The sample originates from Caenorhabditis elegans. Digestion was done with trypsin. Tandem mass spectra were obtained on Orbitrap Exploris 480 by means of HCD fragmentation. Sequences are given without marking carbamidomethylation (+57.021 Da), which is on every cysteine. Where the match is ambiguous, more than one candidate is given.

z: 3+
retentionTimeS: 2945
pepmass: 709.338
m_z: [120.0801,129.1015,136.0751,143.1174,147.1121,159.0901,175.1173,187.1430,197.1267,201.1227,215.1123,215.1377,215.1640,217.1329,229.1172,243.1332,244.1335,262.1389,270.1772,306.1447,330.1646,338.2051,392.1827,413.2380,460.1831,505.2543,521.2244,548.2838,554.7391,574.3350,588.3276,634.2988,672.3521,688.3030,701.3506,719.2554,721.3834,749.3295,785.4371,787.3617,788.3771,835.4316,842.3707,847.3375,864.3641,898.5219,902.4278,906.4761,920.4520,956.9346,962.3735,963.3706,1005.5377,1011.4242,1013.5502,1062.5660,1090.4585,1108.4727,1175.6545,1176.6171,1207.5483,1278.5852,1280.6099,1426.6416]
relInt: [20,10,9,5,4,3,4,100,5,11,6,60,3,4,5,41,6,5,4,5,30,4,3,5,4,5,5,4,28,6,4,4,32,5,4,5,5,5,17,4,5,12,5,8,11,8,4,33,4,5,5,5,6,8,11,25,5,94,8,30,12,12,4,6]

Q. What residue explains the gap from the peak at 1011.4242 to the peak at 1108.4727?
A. It works out to 97.0485, which fits proline (P) (residue mass 97.0528).

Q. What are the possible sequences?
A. TLDIGNSFAVPFDEDDKDK, 99%

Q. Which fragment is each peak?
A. 187.1430 is a2+; 1108.4727 is y9+; 215.1377 is b2+; 330.1646 is b3+; 554.7391 is y9++; 120.0801 is imm(F); 1278.5852 is y11+; 1207.5483 is y10+; 201.1227 is internal LD-CO; 864.3641 is y7+; 129.1015 is y1-H2O+; 847.3375 is y7-NH3+; 1011.4242 is y8+; 244.1335 is y2-H2O+; 306.1447 is internal SFA; 262.1389 is y2+; 1090.4585 is y9-H2O+; 229.1172 is internal LD; 197.1267 is b2-H2O+; 842.3707 is y15++; 505.2543 is y4+; 749.3295 is y6+; 902.4278 is b9-NH3+; 147.1121 is y1+; 701.3506 is b7+

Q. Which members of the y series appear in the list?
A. y1, y2, y4, y6, y7, y8, y9, y10, y11 and y15.

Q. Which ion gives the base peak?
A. The peak at m/z 187.1430 comes from a2+, that is, the first 2 residues (TL), charge 1+, minus CO.